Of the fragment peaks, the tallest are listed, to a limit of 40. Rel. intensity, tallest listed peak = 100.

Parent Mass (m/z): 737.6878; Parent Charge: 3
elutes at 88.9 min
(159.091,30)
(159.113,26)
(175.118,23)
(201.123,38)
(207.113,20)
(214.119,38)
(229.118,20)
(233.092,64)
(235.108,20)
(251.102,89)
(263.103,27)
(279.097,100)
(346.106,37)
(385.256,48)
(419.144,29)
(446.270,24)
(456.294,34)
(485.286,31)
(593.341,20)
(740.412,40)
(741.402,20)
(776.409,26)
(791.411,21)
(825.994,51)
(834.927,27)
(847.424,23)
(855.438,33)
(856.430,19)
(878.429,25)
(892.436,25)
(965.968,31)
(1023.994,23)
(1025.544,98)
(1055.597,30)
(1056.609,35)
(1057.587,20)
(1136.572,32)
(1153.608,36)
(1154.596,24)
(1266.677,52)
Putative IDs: no peptide assigned
Precursor neutral mass: 2210.042 Da

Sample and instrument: The sample was taken from Homo sapiens. Experimental condition: strain: HEK293; material: cell lysate; extract: GFP-Trap affinity pull-down. Protease: trypsin. Instrument and fragmentation method: Q Exactive HF-X, HCD.